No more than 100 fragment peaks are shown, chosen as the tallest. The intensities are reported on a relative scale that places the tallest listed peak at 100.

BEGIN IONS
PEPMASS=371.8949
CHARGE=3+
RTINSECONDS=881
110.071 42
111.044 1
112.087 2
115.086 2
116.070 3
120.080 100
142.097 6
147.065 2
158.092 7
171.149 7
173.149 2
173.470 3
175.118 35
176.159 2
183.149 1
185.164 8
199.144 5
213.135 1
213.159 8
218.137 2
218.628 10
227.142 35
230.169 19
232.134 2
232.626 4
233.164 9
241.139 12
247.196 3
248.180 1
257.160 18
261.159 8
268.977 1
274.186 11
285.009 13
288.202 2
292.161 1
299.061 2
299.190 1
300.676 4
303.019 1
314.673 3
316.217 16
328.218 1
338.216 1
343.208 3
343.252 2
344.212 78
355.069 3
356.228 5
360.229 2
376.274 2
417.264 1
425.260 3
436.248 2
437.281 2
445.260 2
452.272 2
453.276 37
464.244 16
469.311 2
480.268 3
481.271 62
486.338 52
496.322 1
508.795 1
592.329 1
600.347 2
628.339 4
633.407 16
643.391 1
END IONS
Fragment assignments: {"y1": 175.118, "y2": 274.186, "y4": 486.338, "y5": 633.407, "b1": 344.212, "b2": 481.271, "b2(2+)": 241.139, "b3": 628.339, "b3(2+)": 314.673, "y1-NH3": 158.092, "y2-NH3": 257.160, "y3-NH3": 356.228, "y4-NH3": 469.311, "b2-NH3": 464.244, "b2-H2O(2+)": 232.134, "b2-NH3(2+)": 232.626, "a1": 316.217, "a2": 453.276, "a3": 600.347, "VV-CO internal": 171.149, "LV-CO internal": 185.164, "VV internal": 199.144, "LV internal": 213.159, "FL-CO internal": 233.164, "FL internal": 261.159, "FLV internal": 360.229, "imm. H": 110.071, "imm. R-NH3": 112.087, "imm. F": 120.080, "cleaved tag": 230.169}
Best match: [TMT6plex]-NHFLVVR
Confidence: 90%
PTMs: a TMT 6/10/11-plex tag on the N-terminus
Calculated monoisotopic mass: 1112.6658 Da
Precursor mass error: -2.6 ppm
Explained intensity: 82%
Organism: Chaetomium thermophilum

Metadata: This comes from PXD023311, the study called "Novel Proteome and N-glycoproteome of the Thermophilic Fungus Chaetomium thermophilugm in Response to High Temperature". The sample under study is from Thermochaetoides thermophila. The sample: strain: CGMCC 3.17990; material: mycelium; medium: CCM medium; time: 3 days growth; temperature: 30, 50 and 55 °C mixed in one TMT set; fraction: 12. enzyme=trypsin. Spectra were recorded on Q Exactive Plus using HCD fragmentation.